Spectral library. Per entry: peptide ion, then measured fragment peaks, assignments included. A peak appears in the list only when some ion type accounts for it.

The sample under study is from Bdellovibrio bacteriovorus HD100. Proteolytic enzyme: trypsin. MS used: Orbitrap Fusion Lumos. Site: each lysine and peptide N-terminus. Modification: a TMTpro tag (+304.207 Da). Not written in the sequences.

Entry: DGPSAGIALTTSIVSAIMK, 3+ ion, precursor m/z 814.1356
286.175  8% internal-ALT; 420.242  9% b1; 451.319  77% y1; 582.358  100% y2; 661.352  21% b4; 695.443  63% y3; 732.383  19% b5; 766.482  32% y4; 789.405  78% b6; 835.499  6% y5-H2O
853.511  51% y5; 874.488  10% a7; 902.487  52% b7; 952.582  40% y6; 973.525  62% b8; 1086.610  35% b9; 1187.662  7% b10; 1357.729  13% b12-H2O
Confidence in the match: secure, 99%